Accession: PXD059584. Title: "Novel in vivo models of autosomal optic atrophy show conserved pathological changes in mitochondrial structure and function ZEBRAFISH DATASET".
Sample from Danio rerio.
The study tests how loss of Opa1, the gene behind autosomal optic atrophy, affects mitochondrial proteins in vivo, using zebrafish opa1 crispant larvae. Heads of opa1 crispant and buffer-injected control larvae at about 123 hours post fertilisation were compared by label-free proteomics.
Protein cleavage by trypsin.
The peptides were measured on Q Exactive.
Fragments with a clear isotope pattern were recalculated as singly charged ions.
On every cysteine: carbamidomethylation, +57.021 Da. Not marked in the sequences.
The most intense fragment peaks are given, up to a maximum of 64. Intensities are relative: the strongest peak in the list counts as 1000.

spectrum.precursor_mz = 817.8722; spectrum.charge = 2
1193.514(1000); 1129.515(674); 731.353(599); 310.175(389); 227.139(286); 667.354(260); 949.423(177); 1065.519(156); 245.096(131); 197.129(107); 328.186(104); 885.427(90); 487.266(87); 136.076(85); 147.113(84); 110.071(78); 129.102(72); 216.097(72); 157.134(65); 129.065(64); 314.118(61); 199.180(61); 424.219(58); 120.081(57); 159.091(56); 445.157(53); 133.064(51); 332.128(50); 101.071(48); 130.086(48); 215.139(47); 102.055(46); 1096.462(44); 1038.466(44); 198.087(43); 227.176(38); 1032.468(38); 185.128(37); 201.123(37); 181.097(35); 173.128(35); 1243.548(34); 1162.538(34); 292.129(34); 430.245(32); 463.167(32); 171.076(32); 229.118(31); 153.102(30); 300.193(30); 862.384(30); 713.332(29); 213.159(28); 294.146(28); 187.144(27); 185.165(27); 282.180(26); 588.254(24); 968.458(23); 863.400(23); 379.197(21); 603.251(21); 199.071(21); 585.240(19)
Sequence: (+42.01)-ALTNPM(+15.99)SMPM(+15.99)GPWK (high, 99%)
Elemental formula: C71H111N17O21S3 | Calculated monoisotopic mass: 1633.7303 Da | Intensity explained: 76% | Bonds covered: 9 of 13 | Source protein: Crystallin, beta A1b (cryba1b, Q6DGY4) | Protein positions: 2-15 | Residues whose order the peaks leave open: A1-L2, S7-M8, P9-M10, P12-W13
Interpreted peaks:
| m/z | ion |
|---|---|
| 129.10 | y1-H2O |
| 130.09 | y1-NH3 |
| 147.11 | y1 |
| 159.09 | imm W |
| 187.14 | internal-LT-CO |
| 197.13 | internal-LT-H2O |
| 198.09 | internal-TN-H2O |
| 215.14 | internal-LT |
| 216.10 | internal-TN |
| 227.14 | b2 |
| 245.10 | internal-PM(+15.99) |
| 300.19 | a3 |
| 310.18 | b3-H2O |
| 314.12 | internal-PM(+15.99)S-H2O |
| 328.19 | b3 |
| 332.13 | internal-PM(+15.99)S |
| 424.22 | b4-H2O |
| 430.25 | y3 |
| 463.17 | internal-PM(+15.99)SM |
| 487.27 | y4 |
| 588.25 | y10-H2O^2 |
| 667.35 | y6-CH4SO |
| 731.35 | y6 |
| 885.43 | y8-CH4SO |
| 949.42 | y8 |
| 1032.47 | y9-CH4SO |
| 1096.46 | y9 |
| 1129.52 | y10-CH4SO |
| 1193.51 | y10 |